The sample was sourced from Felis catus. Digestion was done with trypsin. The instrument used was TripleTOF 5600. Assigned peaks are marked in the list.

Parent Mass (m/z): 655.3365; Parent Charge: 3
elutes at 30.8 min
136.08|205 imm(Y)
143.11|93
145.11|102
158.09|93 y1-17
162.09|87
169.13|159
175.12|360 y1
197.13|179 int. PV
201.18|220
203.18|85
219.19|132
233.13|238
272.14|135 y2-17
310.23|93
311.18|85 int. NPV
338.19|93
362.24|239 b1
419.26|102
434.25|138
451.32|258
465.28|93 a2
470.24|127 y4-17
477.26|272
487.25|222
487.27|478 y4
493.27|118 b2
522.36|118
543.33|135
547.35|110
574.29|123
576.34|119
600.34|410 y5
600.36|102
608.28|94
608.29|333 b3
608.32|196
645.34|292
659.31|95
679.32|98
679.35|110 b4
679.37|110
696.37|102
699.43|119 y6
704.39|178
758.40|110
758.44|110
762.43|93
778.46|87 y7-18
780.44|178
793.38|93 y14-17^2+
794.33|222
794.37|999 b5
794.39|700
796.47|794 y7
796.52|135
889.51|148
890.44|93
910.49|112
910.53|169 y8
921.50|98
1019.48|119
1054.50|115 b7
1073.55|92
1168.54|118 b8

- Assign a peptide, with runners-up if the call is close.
  [iTRAQ8plex]-GMDADPYNPVLPTNR (confidence 0.99)